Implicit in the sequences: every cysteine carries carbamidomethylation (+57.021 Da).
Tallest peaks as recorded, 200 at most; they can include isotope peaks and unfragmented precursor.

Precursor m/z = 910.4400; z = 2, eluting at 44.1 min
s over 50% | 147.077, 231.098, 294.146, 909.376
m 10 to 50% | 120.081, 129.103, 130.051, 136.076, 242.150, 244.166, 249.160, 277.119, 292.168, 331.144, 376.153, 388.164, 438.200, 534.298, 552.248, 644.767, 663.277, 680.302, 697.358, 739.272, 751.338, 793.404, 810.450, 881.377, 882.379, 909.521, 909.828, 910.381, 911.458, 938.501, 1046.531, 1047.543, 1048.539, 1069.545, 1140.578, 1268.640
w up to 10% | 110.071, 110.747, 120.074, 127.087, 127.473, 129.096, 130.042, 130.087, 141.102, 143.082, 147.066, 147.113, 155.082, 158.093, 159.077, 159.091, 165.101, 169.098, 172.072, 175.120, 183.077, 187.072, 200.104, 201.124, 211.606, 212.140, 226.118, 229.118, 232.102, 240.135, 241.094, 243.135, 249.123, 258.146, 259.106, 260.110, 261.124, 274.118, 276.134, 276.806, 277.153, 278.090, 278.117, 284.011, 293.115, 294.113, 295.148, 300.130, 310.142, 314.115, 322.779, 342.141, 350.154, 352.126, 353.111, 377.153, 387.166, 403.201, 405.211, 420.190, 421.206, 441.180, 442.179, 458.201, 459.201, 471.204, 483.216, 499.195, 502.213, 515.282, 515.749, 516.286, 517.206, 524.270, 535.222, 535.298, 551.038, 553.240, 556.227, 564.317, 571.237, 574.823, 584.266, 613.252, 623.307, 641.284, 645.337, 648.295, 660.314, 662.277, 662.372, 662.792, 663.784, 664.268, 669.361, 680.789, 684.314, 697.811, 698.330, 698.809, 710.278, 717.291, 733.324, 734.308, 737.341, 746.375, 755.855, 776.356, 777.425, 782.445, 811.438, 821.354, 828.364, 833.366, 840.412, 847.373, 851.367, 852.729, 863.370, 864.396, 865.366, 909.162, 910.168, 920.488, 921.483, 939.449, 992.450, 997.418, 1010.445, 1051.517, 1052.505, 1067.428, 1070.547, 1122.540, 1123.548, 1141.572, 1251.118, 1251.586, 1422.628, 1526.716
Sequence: LYKEYLQMAQNGSFQ
Confidence: 99%
Modified residues: none
Calculated monoisotopic mass: 1818.8611 Da
Precursor error: +2.4 ppm
Share of listed intensity explained: 48%
Cleavages seen: 11 of 14
Source protein: Cysteine--tRNA ligase, cytoplasmic (CARS1, P49589)
Residues: 734-748
Protein's organism: Homo sapiens
Neutral mass: 1818.865 Da
Labelled peaks:
- 147.08: y1
- 294.15: y2
- 438.20: y4
- 552.25: y5
- 680.30: y6
- 751.34: y7
- 1010.45: y9
- 277.15: b2
- 534.30: b4
- 697.36: b5
- 810.45: b6
- 938.50: b7
- 1069.55: b8
- 1140.58: b9
- 1268.64: b10
- 1526.72: b13
- 130.05: y1-17
- 276.13: y2-18
- 277.12: y2-17
- 420.19: y4-18
- 535.22: y5-17
- 663.28: y6-17
- 733.32: y7-18
- 734.31: y7-17
- 865.37: y8-17
- 516.29: b4-18
- 920.49: b7-18
- 921.48: b7-17
- 1052.51: b8-17
- 249.16: a2
- 669.36: a5
- 782.45: a6
- 172.07: internal NG
- 200.10: internal AQ
- 240.14: internal KE-18
- 241.09: internal NGS-18
- 242.15: internal LQ
- 258.15: internal KE
- 259.11: internal NGS
- 292.17: internal YK
- 293.12: internal EY
- 300.13: internal QNG
- 331.14: internal QMA
- 387.17: internal QNGS
- 459.20: internal QMAQ
- 120.08: Imm-F
- 136.08: Imm-Y
- 260.11: internal NGS+i
- 295.15: y2+i
- 535.30: b4+i
- 1070.55: b8+i
- 1141.57: b9+i

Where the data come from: This sample is of Homo sapiens origin. Fragmentation mode: HCD.